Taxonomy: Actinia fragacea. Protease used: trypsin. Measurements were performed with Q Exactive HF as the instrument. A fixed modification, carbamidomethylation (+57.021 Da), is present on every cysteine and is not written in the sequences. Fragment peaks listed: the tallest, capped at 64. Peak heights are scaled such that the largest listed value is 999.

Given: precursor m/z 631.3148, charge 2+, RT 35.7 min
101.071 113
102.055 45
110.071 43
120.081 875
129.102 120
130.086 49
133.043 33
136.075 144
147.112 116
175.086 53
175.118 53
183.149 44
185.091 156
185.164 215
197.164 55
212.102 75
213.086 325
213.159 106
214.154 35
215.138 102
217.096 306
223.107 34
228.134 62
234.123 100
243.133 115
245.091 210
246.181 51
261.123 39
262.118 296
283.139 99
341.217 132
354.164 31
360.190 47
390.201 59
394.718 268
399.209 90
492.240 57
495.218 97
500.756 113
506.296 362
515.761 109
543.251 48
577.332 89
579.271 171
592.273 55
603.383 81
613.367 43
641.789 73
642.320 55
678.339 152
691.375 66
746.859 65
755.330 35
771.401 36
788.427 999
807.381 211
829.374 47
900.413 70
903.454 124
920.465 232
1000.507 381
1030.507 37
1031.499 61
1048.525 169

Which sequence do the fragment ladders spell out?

The neutral mass calculated from the precursor m/z 631.3148 and charge 2+ is 1260.615 Da.

y series, read from the C-terminus, beginning at water plus a proton (19.018):
y1 147.112: +128.094 = K
y2 246.181: +99.069 = V
y4 506.296: +260.115 = a gap that may be L/I + M(+15.99), or P + Y (this step gives no order)
y5 577.332: +71.036 = A
y6 691.375: +114.043 = N
y7 788.427: +97.052 = P
y8 903.454: +115.027 = D
y9 1000.507: +97.053 = P
Subtract the last y ion from the whole peptide (MH+): 261.12 = a gap that may be F + N (this step gives no order)

That gives <261.12>PDPNA<260.115>VK; these steps do not settle the rest.

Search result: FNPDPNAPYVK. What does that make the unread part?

FN weighs 261.111, for the gap of 261.12.
PY weighs 260.116, for the gap of 260.115.
Calculated mass 1260.614 Da; observed 1260.615 Da.

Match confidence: 0.99
Fragment ions: y7 788.427 | imm F 120.081 | y9 1000.507 | y4 506.296 | internal-PD 213.086 | b2 262.118 | y7²⁺ 394.718 | b2-NH3 245.091 | internal-PD-CO 185.091 | imm Y 136.075 | y8 903.454 | y1-H2O 129.102 | y1 147.112 | y9²⁺ 500.756 | a2 234.123 | internal-PNA 283.139 | internal-PDPNA 495.218 | y5 577.332 | internal-NP 212.102 | y6 691.375 | y9-NH3²⁺ 492.240 | internal-PDPNAP 592.273 | internal-PNAPYV 642.320 | y2 246.181 | y1-NH3 130.086 | internal-PNAPY 543.251 | internal-PYV 360.190 | internal-PY 261.123 | y7-NH3 771.401